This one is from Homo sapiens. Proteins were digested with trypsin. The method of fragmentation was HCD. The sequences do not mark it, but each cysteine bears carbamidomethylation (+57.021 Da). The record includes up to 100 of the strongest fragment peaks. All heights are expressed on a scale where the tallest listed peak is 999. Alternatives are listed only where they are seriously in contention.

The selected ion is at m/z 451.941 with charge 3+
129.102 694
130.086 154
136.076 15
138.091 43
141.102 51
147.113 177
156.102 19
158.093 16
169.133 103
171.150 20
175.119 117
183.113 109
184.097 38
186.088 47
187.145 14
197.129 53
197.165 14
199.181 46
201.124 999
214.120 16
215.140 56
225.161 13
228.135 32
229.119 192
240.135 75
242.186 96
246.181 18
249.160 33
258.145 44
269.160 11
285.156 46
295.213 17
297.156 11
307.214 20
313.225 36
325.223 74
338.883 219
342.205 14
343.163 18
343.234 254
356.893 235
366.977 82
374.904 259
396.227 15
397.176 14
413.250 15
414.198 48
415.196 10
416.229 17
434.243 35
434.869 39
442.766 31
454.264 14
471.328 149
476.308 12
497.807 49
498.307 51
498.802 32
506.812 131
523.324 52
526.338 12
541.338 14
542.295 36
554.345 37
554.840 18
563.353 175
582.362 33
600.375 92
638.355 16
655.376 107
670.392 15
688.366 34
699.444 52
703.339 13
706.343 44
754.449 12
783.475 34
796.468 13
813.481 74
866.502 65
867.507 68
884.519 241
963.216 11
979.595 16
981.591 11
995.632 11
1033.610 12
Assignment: DLLKANVEKPVK
Chance of being right: 99%
Fragment annotation:
y1+	147.113
y2+	246.181
y3+	343.234
y4+	471.328
y5+	600.375
y6+	699.444
y7+	813.481
y8+	884.519
y8++	442.766
y9++	506.812
y10++	563.353
b2+	229.119
b3+	342.205
b5+	541.338
b6+	655.376
b7+	754.449
y1-H2O+	129.102
y1-NH3+	130.086
y3-H2O+	325.223
y5-H2O+	582.362
y7-NH3+	796.468
y8-H2O+	866.502
y8-NH3+	867.507
y8-NH3++	434.243
y9-H2O++	497.807
y9-NH3++	498.307
y10-H2O++	554.345
y10-NH3++	554.840
b5-H2O+	523.324
b6-NH3+	638.355
a2+	201.124
internal AN-CO	158.093
internal PV-CO	169.133
internal AN	186.088
internal PV	197.129
internal NV	214.120
internal EK-H2O	240.135
internal LK	242.186
internal EK	258.145
internal ANV	285.156
internal LKA	313.225
internal NVE	343.163
internal KANV	413.250
internal ANVE	414.198
internal VEKP	454.264